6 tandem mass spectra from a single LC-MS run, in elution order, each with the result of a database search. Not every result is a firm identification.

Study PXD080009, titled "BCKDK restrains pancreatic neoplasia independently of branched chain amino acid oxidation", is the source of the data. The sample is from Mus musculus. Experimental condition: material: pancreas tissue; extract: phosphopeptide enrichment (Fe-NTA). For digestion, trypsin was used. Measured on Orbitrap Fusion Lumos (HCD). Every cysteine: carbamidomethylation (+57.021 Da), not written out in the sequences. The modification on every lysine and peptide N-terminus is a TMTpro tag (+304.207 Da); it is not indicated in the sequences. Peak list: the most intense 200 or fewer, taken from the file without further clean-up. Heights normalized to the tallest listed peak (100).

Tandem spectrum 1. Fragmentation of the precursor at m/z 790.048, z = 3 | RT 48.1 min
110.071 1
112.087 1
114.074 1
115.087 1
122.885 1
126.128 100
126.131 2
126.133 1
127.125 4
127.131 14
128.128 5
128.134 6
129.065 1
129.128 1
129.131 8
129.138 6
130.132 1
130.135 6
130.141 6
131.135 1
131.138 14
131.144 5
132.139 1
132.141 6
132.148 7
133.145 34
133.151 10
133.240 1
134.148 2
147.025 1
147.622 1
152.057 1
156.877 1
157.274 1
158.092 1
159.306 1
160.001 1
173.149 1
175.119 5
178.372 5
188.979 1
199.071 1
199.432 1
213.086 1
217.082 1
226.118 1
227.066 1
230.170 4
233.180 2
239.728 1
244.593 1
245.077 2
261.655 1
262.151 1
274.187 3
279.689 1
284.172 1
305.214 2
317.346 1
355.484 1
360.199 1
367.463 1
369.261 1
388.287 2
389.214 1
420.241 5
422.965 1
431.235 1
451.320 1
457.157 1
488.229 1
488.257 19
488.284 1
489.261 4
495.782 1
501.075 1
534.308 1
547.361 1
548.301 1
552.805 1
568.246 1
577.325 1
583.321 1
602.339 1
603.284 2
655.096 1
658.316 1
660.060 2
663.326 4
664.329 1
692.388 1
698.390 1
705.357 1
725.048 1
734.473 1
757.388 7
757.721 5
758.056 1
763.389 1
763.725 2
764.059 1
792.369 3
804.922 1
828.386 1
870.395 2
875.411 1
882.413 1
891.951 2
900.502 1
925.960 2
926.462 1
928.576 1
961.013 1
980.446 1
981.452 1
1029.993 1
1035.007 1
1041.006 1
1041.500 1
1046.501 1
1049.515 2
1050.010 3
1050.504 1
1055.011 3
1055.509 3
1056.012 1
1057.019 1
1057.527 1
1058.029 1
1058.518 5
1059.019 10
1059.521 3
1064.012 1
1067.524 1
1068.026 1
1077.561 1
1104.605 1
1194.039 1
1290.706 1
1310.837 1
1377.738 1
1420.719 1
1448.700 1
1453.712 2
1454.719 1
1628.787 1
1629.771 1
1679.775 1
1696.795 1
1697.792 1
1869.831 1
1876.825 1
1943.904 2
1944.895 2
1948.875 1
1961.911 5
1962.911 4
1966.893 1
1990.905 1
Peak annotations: 175.119 y1; 360.199 y4; 431.235 y5; 488.257 y6; 603.284 y7; 1948.875 y16; 420.241 b1; 548.301 b2; 663.326 b3; 792.369 b4; 980.446 b6; 158.092 y1-NH3; 1104.605 y9-H3PO4; 552.805 y9-H3PO4++; 602.339 y10-H3PO4++; 1290.706 y11-H3PO4; 1377.738 y12-H3PO4; 925.960 y16-H3PO4++; 875.411 b5-H2O; 891.951 b11-H3PO4++; 757.388 p-H3PO4+++; 112.087 immonium R-NH3; 305.214 intact tag; 126.128 tag reporter; 126.131 tag reporter; 126.133 tag reporter; 127.125 tag reporter; 127.131 tag reporter; 128.128 tag reporter; 128.134 tag reporter; 129.128 tag reporter; 129.131 tag reporter; 129.138 tag reporter; 130.132 tag reporter; 130.135 tag reporter; 130.141 tag reporter; 131.135 tag reporter; 131.138 tag reporter; 131.144 tag reporter; 132.139 tag reporter; 132.141 tag reporter; 132.148 tag reporter; 133.145 tag reporter; 133.151 tag reporter; 134.148 tag reporter; 489.261 y6 iso1; 664.329 b3 iso1; 757.721 p-H3PO4+++ iso1; 758.056 p-H3PO4+++ iso2; 926.462 y16-H3PO4++ iso1; 981.452 b6 iso1
Suggested sequence: DQDETSSVKS[+79.9663]DGAGGAR
Estimated confidence: secure, 99%
Backbone bonds with an ion: 10 of 16
Protein: La-related protein 1 (Larp1, Q6ZQ58)

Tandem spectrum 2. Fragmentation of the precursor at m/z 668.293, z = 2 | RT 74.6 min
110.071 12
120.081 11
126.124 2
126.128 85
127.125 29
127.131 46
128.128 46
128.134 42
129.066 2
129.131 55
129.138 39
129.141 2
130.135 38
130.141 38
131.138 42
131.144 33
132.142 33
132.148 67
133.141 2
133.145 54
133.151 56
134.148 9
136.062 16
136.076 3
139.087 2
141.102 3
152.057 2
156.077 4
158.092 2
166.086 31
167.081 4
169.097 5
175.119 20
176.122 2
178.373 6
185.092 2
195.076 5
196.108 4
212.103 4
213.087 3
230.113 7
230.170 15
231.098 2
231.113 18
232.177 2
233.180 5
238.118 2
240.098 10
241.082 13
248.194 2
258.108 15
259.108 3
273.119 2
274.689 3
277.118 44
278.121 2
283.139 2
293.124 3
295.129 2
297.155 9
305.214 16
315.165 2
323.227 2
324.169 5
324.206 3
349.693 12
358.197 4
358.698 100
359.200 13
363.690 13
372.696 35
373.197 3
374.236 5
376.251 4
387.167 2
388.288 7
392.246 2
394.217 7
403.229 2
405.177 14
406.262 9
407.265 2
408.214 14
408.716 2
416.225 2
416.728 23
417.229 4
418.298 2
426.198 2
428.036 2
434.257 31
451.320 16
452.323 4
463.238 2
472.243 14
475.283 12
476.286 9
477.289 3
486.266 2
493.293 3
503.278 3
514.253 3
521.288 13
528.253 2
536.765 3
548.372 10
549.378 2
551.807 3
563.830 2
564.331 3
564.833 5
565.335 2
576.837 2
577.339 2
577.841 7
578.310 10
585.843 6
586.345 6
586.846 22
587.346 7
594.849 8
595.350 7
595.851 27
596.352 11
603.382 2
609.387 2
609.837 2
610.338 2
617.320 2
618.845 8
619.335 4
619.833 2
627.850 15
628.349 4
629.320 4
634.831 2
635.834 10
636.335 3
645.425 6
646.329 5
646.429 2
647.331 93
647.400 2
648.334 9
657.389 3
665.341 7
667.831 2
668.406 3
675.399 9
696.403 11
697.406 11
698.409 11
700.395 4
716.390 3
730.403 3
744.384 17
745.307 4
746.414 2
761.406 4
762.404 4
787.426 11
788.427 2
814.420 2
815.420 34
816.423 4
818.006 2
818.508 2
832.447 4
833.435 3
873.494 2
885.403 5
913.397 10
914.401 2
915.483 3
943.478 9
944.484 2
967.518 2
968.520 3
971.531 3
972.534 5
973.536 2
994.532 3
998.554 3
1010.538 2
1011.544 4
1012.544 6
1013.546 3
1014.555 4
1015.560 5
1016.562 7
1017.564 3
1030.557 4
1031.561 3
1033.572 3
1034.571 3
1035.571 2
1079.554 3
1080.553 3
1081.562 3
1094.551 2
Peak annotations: 166.086 y1; 295.129 y2; 434.257 b1; 521.288 b2; 578.310 b3; 745.307 b4; 913.397 b6; 277.118 y2-H2O; 405.177 y3-H2O; 503.278 b2-H2O; 647.331 b4-H3PO4; 744.384 b5-H3PO4; 815.420 b6-H3PO4; 943.478 b7-H3PO4; 406.262 a1; 493.293 a2; 885.403 a6; 297.155 internal PAQ; 426.198 internal PAQE; 120.081 immonium F; 305.214 intact tag; 126.124 tag reporter; 126.128 tag reporter; 127.125 tag reporter; 127.131 tag reporter; 128.128 tag reporter; 128.134 tag reporter; 129.131 tag reporter; 129.138 tag reporter; 129.141 tag reporter; 130.135 tag reporter; 130.141 tag reporter; 131.138 tag reporter; 131.144 tag reporter; 132.142 tag reporter; 132.148 tag reporter; 133.141 tag reporter; 133.145 tag reporter; 133.151 tag reporter; 134.148 tag reporter; 278.121 y2-H2O iso1; 407.265 a1 iso1; 648.334 b4-H3PO4 iso1; 816.423 b6-H3PO4 iso1; 914.401 b6 iso1; 944.484 b7-H3PO4 iso1
Suggested sequence: ESGS[+79.9663]PAQEF
Estimated confidence: secure, 99%
Backbone bonds with an ion: 7 of 8
Protein: Protein PRRC2B (Prrc2b, Q7TPM1)

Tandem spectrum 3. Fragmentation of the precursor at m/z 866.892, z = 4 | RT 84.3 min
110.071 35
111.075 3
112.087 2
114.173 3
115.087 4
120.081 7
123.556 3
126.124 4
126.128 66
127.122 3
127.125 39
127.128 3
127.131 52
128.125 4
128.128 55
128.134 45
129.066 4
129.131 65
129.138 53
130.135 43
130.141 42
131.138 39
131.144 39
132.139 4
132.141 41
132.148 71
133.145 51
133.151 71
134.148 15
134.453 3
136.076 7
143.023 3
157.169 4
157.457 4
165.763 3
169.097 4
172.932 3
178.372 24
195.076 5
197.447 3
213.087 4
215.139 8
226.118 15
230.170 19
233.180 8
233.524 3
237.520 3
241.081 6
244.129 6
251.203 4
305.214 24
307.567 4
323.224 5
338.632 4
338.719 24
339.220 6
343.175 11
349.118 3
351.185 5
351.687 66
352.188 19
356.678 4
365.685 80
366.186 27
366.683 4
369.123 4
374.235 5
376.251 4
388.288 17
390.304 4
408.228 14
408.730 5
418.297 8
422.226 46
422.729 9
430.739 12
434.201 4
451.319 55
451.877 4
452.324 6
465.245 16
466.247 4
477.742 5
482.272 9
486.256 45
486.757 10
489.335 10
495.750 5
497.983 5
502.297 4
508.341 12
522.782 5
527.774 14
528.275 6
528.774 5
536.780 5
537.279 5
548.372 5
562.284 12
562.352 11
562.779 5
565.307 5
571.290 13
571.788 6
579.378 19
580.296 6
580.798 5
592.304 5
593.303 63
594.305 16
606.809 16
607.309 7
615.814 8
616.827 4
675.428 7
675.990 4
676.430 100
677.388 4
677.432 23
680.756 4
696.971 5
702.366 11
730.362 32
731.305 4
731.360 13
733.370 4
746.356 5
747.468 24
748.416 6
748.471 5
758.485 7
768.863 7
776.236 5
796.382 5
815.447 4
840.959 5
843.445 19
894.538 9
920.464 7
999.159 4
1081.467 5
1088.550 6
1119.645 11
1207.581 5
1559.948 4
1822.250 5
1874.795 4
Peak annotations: 451.319 y1; 579.378 y2; 676.430 y3; 338.719 y3++; 747.468 y4; 374.235 y4++; 894.538 y5; 1119.645 y7; 465.245 b1; 593.303 b2; 730.362 b3; 365.685 b3++; 843.445 b4; 422.226 b4++; 486.256 b5++; 536.780 b6++; 580.296 b7++; 615.814 b8++; 796.382 b11++; 562.352 y2-NH3; 356.678 b3-H2O++; 477.742 b5-NH3++; 527.774 b6-H2O++; 571.290 b7-H2O++; 606.809 b8-H2O++; 565.307 a2; 702.366 a3; 815.447 a4; 169.097 internal AP; 226.118 internal PQ; 110.071 immonium H; 112.087 immonium R-NH3; 120.081 immonium F; 305.214 intact tag; 126.124 tag reporter; 126.128 tag reporter; 127.122 tag reporter; 127.125 tag reporter; 127.128 tag reporter; 127.131 tag reporter; 128.125 tag reporter; 128.128 tag reporter; 128.134 tag reporter; 129.131 tag reporter; 129.138 tag reporter; 130.135 tag reporter; 130.141 tag reporter; 131.138 tag reporter; 131.144 tag reporter; 132.139 tag reporter; 132.141 tag reporter; 132.148 tag reporter; 133.145 tag reporter; 133.151 tag reporter; 134.148 tag reporter; 111.075 immonium H iso1; 339.220 y3++ iso1; 366.186 b3++ iso1; 422.729 b4++ iso1; 452.324 y1 iso1; 466.247 b1 iso1; 486.757 b5++ iso1; 528.275 b6-H2O++ iso1; 528.774 b6-H2O++ iso2; 537.279 b6++ iso1; 571.788 b7-H2O++ iso1; 580.798 b7++ iso1; 594.305 b2 iso1; 607.309 b8-H2O++ iso1; 677.432 y3 iso1; 731.360 b3 iso1; 748.471 y4 iso1
Suggested sequence: CQHLQTSAMETS[+79.9663]RS[+79.9663]PS[+79.9663]PQFAPQK
Estimated confidence: outside chance, 30%
Alternative assignments: CQHLQTS[+79.9663]AMETSRS[+79.9663]PS[+79.9663]PQFAPQK, outside chance, 20%; CQHLQT[+79.9663]SAMETSRS[+79.9663]PS[+79.9663]PQFAPQK, outside chance, 10%; CQHLQTS[+79.9663]AMETS[+79.9663]RS[+79.9663]PSPQFAPQK, outside chance, 5%
The fragments leave the site open.

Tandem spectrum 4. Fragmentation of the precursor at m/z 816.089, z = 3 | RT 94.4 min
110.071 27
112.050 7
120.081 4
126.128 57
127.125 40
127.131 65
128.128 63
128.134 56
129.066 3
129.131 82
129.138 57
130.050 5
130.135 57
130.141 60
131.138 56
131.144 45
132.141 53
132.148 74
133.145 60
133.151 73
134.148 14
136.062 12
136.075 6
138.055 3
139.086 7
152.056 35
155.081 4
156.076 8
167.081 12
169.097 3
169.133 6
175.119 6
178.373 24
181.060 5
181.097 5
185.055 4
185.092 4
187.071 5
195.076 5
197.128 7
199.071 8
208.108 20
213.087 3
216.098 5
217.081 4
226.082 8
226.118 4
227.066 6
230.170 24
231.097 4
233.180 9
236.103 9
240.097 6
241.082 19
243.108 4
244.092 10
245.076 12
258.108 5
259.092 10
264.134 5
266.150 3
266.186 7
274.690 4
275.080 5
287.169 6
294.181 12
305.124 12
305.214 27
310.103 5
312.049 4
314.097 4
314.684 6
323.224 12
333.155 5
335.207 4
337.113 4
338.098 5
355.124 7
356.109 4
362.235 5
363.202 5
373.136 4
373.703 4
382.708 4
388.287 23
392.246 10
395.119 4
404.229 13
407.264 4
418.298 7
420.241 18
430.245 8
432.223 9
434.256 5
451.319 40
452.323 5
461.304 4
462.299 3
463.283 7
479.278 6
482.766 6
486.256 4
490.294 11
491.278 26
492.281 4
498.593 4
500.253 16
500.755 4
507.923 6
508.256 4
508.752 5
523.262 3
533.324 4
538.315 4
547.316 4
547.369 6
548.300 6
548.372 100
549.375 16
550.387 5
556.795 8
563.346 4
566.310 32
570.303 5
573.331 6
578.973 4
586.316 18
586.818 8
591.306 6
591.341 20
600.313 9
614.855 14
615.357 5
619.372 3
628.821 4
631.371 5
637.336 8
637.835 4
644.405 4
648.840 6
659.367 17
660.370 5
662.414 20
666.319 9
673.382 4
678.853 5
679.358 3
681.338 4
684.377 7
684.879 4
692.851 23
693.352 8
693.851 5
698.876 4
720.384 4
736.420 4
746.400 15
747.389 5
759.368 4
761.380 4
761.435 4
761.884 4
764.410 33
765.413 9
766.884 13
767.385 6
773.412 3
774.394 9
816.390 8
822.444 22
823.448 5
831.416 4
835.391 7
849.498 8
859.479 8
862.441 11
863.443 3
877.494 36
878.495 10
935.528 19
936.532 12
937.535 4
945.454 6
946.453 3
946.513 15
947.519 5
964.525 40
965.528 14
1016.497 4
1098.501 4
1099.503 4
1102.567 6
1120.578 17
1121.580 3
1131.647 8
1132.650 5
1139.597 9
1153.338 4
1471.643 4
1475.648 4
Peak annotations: 451.319 y1; 548.372 y2; 274.690 y2++; 662.414 y3; 822.444 y4; 935.528 y5; 1131.647 y7; 614.855 y8++; 392.246 b1; 479.278 b2; 566.310 b3; 764.410 b5; 877.494 b6; 964.525 b7; 644.405 y3-H2O; 548.300 b3-H2O; 746.400 b5-H2O; 859.479 b6-H2O; 946.513 b7-H2O; 1120.578 b9-H3PO4; 538.315 a3; 849.498 a6; 936.532 a7; 294.181 internal PPV; 407.264 internal PPVL; 486.256 internal PTLSS; 681.338 internal PPVLCN; 305.214 intact tag; 126.128 tag reporter; 127.125 tag reporter; 127.131 tag reporter; 128.128 tag reporter; 128.134 tag reporter; 129.131 tag reporter; 129.138 tag reporter; 130.135 tag reporter; 130.141 tag reporter; 131.138 tag reporter; 131.144 tag reporter; 132.141 tag reporter; 132.148 tag reporter; 133.145 tag reporter; 133.151 tag reporter; 134.148 tag reporter; 452.323 y1 iso1; 549.375 y2 iso1; 615.357 y8++ iso1; 765.413 b5 iso1; 823.448 y4 iso1; 878.495 b6 iso1; 937.535 a7 iso1; 947.519 b7-H2O iso1; 965.528 b7 iso1; 1121.580 b9-H3PO4 iso1; 1132.650 y7 iso1
Suggested sequence: SSSPTLSSS[+79.9663]PPVLCNPK
Estimated confidence: probable, 90%
Alternative assignments: SSSPTLSS[+79.9663]SPPVLCNPK, outside chance, 5%
The fragments leave the site open.
Backbone bonds with an ion: 13 of 16

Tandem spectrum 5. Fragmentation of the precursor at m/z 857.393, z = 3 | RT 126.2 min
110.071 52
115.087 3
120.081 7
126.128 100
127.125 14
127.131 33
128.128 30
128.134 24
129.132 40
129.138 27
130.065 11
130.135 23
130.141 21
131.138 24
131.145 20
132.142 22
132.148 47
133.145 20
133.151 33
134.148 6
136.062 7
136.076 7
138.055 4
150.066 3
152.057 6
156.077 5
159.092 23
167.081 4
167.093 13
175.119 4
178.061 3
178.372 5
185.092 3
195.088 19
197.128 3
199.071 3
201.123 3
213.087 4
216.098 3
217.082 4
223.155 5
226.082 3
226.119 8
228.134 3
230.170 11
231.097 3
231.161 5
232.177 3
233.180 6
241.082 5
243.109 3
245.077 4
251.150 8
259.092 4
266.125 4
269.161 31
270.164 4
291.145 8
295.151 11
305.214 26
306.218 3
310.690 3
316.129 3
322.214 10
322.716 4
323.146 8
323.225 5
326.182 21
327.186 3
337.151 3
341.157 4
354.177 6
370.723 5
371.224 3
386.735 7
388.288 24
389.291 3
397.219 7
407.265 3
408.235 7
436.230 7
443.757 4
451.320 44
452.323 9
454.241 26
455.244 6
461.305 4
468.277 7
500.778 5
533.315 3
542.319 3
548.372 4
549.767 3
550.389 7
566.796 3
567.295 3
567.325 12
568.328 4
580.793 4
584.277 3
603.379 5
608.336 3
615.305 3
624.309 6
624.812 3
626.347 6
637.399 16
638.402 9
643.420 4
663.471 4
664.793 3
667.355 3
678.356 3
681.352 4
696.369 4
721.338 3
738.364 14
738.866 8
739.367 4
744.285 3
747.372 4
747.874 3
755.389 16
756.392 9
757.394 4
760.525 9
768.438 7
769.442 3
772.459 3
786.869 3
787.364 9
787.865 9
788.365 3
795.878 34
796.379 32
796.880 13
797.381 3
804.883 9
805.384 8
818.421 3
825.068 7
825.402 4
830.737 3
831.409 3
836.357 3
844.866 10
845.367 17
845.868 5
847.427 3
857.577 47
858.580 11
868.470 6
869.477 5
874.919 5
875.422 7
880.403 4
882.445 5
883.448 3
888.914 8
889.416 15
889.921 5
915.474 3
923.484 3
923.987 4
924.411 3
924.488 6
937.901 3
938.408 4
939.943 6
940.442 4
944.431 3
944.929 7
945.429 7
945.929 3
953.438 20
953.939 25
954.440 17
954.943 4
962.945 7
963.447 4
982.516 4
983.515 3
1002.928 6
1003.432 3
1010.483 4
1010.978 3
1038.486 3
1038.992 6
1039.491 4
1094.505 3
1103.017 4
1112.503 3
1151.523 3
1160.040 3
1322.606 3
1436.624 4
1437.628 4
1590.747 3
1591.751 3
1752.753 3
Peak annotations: 269.161 y2; 326.182 y3; 397.219 y4; 454.241 y5; 567.325 y6; 696.369 y7; 882.445 y8; 1112.503 y10; 231.161 b1++; 549.767 b6++; 844.866 b11++; 937.901 b12++; 251.150 y2-H2O; 678.356 y7-H2O; 643.420 b3-H3PO4; 322.214 b3-H3PO4++; 772.459 b4-H3PO4; 386.735 b4-H3PO4++; 443.757 b5-H3PO4++; 500.778 b6-H3PO4++; 580.793 b7-H3PO4++; 624.309 b8-H3PO4++; 738.364 b10-H3PO4++; 1590.747 b11-H3PO4; 795.878 b11-H3PO4++; 836.357 b11-NH3++; 888.914 b12-H3PO4++; 953.438 b13-H3PO4++; 1038.486 b15-H3PO4++; 266.125 internal AGH; 323.146 internal GAGH; 110.071 immonium H; 159.092 immonium W; 305.214 intact tag; 126.128 tag reporter; 127.125 tag reporter; 127.131 tag reporter; 128.128 tag reporter; 128.134 tag reporter; 129.132 tag reporter; 129.138 tag reporter; 130.135 tag reporter; 130.141 tag reporter; 131.138 tag reporter; 131.145 tag reporter; 132.142 tag reporter; 132.148 tag reporter; 133.145 tag reporter; 133.151 tag reporter; 134.148 tag reporter; 270.164 y2 iso1; 306.218 intact tag iso1; 322.716 b3-H3PO4++ iso1; 327.186 y3 iso1; 455.244 y5 iso1; 568.328 y6 iso1; 624.812 b8-H3PO4++ iso1; 738.866 b10-H3PO4++ iso1; 739.367 b10-H3PO4++ iso2; 796.379 b11-H3PO4++ iso1; 796.880 b11-H3PO4++ iso2; 797.381 b11-H3PO4++ iso3; 845.367 b11++ iso1; 845.868 b11++ iso2; 883.448 y8 iso1; 889.416 b12-H3PO4++ iso1; 889.921 b12-H3PO4++ iso2; 938.408 b12++ iso1; 953.939 b13-H3PO4++ iso1; 954.440 b13-H3PO4++ iso2; 954.943 b13-H3PO4++ iso3; 1038.992 b15-H3PO4++ iso1; 1039.491 b15-H3PO4++ iso2; 1591.751 b11-H3PO4 iso1
Suggested sequence: RLS[+79.9663]ENNCSLDDWEIGAGHL
Estimated confidence: secure, 99%
Backbone bonds with an ion: 10 of 18
Protein: LIM domain and actin-binding protein 1 (Lima1, Q9ERG0)

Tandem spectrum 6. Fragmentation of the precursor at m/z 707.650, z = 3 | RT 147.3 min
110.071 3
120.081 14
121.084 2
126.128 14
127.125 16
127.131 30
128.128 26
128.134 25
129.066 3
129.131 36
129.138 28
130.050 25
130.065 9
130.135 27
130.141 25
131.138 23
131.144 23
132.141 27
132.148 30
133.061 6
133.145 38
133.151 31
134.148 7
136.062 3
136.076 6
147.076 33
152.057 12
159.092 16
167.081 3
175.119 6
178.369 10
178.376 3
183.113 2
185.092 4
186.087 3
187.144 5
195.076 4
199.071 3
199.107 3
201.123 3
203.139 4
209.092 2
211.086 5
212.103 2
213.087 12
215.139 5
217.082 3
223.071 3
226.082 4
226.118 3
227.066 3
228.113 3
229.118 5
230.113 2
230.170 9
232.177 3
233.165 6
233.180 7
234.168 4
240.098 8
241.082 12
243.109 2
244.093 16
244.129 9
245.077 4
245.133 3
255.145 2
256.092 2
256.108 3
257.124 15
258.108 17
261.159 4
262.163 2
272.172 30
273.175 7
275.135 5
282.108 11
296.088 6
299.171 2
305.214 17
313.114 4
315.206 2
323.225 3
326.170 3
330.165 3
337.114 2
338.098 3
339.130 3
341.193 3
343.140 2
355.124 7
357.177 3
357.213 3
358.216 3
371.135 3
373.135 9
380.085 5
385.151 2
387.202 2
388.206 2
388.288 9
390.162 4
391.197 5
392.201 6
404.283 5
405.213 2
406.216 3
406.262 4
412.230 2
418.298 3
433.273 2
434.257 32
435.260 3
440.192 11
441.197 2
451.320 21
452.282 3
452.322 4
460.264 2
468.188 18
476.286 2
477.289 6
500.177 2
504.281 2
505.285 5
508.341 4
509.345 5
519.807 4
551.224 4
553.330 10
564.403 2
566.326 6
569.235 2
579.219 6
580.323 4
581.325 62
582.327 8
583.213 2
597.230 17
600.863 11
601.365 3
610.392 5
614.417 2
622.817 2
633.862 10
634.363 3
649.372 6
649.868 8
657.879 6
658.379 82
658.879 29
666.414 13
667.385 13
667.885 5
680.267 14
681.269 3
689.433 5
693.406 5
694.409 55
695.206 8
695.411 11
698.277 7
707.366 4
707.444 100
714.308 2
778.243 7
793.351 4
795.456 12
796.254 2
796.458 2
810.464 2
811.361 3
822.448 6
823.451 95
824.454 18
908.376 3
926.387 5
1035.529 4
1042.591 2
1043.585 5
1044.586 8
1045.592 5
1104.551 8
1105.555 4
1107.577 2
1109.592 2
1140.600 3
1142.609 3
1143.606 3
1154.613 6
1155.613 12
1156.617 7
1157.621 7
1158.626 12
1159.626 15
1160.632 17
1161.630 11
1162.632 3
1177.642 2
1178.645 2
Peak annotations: 147.076 y1; 275.135 y2; 390.162 y3; 434.257 b1; 581.325 b2; 694.409 b3; 823.451 b4; 1035.529 b6; 129.066 y1-H2O; 257.124 y2-H2O; 258.108 y2-NH3; 373.135 y3-NH3; 1104.551 b7-H3PO4; 406.262 a1; 553.330 a2; 666.414 a3; 795.456 a4; 330.165 internal TLD; 357.177 internal LDQ; 380.085 internal PDS[+79.9663]; 695.206 internal PDS[+79.9663]WE; 796.254 internal PDS[+79.9663]WET; 120.081 immonium F; 159.092 immonium W; 305.214 intact tag; 126.128 tag reporter; 127.125 tag reporter; 127.131 tag reporter; 128.128 tag reporter; 128.134 tag reporter; 129.131 tag reporter; 129.138 tag reporter; 130.135 tag reporter; 130.141 tag reporter; 131.138 tag reporter; 131.144 tag reporter; 132.141 tag reporter; 132.148 tag reporter; 133.145 tag reporter; 133.151 tag reporter; 134.148 tag reporter; 121.084 immonium F iso1; 435.260 b1 iso1; 582.327 b2 iso1; 695.411 b3 iso1; 796.458 a4 iso1; 824.454 b4 iso1; 1105.555 b7-H3PO4 iso1
Suggested sequence: EFLEPDS[+79.9663]WETLDQQ
Estimated confidence: probable, 85%
Alternative assignments: EFLEPDSWET[+79.9663]LDQQ, outside chance, 15%
The fragments leave the site open.
Backbone bonds with an ion: 8 of 13
Protein: Nucleobindin-2 (Nucb2, P81117)